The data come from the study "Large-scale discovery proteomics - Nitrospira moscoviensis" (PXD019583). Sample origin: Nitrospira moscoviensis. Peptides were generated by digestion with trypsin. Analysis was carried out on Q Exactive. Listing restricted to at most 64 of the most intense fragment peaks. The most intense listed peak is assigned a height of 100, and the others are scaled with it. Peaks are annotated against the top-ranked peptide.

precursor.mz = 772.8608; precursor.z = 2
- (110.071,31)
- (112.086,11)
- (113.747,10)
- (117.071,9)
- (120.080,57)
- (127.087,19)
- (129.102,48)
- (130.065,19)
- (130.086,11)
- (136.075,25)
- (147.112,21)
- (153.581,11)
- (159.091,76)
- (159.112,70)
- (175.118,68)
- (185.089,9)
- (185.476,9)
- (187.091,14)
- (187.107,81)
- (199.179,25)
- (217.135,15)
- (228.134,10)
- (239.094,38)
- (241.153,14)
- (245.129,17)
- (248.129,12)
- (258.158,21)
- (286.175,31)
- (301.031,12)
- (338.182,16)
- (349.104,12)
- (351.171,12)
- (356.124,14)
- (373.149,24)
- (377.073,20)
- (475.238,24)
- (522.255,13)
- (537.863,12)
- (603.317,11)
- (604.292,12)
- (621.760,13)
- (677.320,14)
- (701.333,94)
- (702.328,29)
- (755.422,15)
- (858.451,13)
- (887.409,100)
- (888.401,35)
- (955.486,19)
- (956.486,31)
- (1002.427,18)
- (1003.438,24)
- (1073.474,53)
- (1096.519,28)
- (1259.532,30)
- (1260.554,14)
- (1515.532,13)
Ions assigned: 110.071 (H immonium); 112.086 (R-17 immonium); 136.075 (Y immonium); 159.091 (W immonium); 159.112 (a2); 175.118 (y1); 187.107 (b2); 286.175 (b3); 338.182 (y2); 373.149 (internal WAD); 475.238 (y3); 701.333 (y5); 887.409 (y6); 1073.474 (y8)
Candidate sequences:
1. SVVWADWPEHYR 0.99
Chemical formula: C73H97N19O19
Monoisotopic mass: 1543.7208 Da
Protein: 4-alpha-glucanotransferase (malQ, A0A0K2G9G5)
Protein positions: 370-381
Organism: Nitrospira moscoviensis
Neutral mass: 1543.707 Da
Residues whose order the peaks leave open: S1-V2, A5-D6, P8-E9